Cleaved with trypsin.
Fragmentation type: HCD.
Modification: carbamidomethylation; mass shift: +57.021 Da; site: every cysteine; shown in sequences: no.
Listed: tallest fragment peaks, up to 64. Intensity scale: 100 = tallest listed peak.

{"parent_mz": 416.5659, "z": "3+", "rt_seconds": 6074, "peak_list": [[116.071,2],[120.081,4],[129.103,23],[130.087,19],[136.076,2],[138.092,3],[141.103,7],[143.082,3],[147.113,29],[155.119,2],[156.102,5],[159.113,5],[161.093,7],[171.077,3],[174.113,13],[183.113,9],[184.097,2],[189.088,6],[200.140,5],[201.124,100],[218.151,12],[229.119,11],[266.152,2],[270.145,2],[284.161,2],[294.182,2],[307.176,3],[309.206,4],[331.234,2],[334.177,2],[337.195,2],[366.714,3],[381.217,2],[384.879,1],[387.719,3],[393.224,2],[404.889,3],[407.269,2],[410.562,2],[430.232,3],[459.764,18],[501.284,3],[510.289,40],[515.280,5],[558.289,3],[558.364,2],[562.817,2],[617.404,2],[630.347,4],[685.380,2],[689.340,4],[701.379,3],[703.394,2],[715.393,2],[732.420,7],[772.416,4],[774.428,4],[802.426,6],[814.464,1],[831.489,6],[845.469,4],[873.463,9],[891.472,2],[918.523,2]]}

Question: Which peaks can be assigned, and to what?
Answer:
y1	147.11
y2	218.15
y3	331.23
y6	732.42
y6^2	366.71
y7	831.49
y8	918.52
y8^2	459.76
y9^2	510.29
b2	229.12
y1-H2O	129.10
y1-NH3	130.09
y2-H2O	200.14
y6-NH3	715.39
y7-NH3	814.46
y9-H2O^2	501.28
a2	201.12
p-H2O^3	410.56
internal TS-CO	161.09
internal TS-H2O	171.08
internal TS	189.09
internal NRML	515.28

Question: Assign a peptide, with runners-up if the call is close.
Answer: DLTSVNRMLAK
ID confidence: 99%

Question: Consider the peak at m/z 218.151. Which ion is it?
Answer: The peak at m/z 218.151 is assigned to y2, which represents the last 2 residues (AK), charge 1+.